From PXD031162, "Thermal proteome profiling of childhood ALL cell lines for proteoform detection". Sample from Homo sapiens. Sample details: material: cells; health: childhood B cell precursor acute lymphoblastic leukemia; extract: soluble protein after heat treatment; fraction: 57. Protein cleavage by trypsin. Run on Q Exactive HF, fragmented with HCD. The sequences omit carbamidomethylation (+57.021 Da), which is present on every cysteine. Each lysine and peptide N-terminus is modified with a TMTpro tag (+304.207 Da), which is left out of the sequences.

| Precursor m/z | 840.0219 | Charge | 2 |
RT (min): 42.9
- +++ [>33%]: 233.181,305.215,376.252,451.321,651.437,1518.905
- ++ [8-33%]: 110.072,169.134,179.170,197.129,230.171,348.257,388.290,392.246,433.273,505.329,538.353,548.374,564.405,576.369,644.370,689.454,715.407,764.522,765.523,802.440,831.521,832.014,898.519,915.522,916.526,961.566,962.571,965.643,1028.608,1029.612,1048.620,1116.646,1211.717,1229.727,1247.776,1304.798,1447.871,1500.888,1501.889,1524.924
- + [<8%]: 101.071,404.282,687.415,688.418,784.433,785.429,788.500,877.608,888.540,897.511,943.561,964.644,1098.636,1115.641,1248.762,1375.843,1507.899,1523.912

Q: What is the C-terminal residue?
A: Lysine, K.

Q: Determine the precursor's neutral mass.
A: 1678.029 Da; that is (m/z − 1.00728) times 2.

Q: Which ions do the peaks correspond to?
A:
- y1, 451.321
- y2, 564.405
- y3, 651.437
- y4, 764.522
- y5, 877.608
- y6, 964.644
- b1, 376.252
- b2, 433.273
- b4, 644.370
- b5, 715.407
- b6, 802.440
- b7, 915.522
- b8, 1028.608
- b9, 1115.641
- b6-H2O, 784.433
- b7-H2O, 897.511
- a1, 348.257
- a5, 687.415
- whole tag, 305.215

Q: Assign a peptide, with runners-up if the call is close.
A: AGPNASIISLK, 0.99

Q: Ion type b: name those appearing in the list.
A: b1, b2, b4, b5, b6, b7, b8 and b9.

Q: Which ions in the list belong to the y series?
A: y1, y2, y3, y4, y5 and y6.